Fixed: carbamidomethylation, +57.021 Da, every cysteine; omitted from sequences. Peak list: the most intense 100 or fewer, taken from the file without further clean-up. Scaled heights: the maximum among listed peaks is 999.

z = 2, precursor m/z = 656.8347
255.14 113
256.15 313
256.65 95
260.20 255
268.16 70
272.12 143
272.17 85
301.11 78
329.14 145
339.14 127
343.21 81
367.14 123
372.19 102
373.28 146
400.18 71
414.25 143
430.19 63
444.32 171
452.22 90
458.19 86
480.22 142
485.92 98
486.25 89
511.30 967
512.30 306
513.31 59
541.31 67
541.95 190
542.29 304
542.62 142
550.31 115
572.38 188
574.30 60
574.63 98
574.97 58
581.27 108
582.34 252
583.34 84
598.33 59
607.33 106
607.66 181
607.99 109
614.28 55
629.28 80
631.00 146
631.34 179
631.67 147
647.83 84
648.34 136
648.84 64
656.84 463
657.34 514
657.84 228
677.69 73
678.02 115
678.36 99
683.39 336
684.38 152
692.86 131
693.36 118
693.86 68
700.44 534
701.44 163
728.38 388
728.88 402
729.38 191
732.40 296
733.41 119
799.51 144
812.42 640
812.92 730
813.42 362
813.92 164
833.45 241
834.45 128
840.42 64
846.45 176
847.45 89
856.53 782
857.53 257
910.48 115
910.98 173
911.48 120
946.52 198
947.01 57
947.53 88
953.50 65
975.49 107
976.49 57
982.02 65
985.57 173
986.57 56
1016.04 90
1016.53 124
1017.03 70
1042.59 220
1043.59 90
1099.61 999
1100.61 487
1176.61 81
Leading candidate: GGDHLTPEIFAR
Probability: 0.90
PTMs: none
Formula: C58H89N17O18
Bond coverage: 3 of 11
Neutral mass: 1311.655 Da
Order taken from the database: G1-H4, P7-R12
Ion assignments: 732.40 y6, 833.45 y7, 946.52 y8, 367.14 b4, 480.22 b5, 581.27 b6, 339.14 a4, 452.22 a5, 647.83 parent-H2O²⁺, 656.84 parent²⁺, 657.34 parent²⁺ 13C, 657.84 parent²⁺ 13C2, 733.41 y6 13C, 834.45 y7 13C, 947.53 y8 13C
Apparently also in the isolation window: RGQGPETTIVHHAAPAPVAASVGVEYTAPAAPR, charge 5, m/z 656.55; its peaks: 272.17 y2, 343.21 y3, 414.25 y4, 511.30 y5, 846.45 y8, 975.49 y9, 1176.61 b11

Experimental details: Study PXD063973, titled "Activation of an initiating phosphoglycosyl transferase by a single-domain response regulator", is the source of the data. Source organism: Myxococcus xanthus DK 1622. Recorded for this sample: strain: DK1622 background; material: cells. enzyme=trypsin. Acquired on Orbitrap Exploris 480 with HCD.